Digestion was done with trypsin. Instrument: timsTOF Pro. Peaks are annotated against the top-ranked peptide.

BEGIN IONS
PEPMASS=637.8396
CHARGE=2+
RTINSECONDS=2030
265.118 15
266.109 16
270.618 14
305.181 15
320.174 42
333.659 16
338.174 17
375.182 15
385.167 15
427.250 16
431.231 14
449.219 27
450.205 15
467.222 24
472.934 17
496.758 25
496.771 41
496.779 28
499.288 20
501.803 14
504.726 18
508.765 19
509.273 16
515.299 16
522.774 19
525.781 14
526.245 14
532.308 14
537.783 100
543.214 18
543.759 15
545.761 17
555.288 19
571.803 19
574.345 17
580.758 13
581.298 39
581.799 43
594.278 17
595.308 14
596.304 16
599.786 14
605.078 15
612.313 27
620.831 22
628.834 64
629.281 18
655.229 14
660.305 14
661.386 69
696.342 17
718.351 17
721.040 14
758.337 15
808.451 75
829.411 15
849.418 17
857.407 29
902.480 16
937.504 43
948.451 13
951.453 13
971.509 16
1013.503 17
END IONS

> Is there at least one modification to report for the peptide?
None to report.

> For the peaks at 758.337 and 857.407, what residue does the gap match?
The spacing comes out at 99.070. That corresponds to valine (V), residue mass 99.068.

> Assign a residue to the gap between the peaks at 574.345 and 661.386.
A difference of 87.041 is observed; it matches serine (S), residue mass 87.032.

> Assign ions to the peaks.
y3 (305.181), y6 (574.345), y7 (661.386), y8 (808.451), y9 (937.504), y10²⁺ (537.783), y11²⁺ (581.298), b4 (467.222), b7 (758.337), b8 (857.407), b3-H2O (320.174), b4-H2O (449.219), a8 (829.411), prec-H2O²⁺ (628.834), y11²⁺ iso1 (581.799)

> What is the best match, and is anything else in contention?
{"LSHEFSGVLTGK": "99%"}

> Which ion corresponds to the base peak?
What appears at m/z 537.783 is y10²⁺, namely the last 10 residues (HEFSGVLTGK), charge 2+.

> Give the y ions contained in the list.
y3, y6, y7, y8, y9, y10 and y11.

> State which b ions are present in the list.
b4, b7 and b8.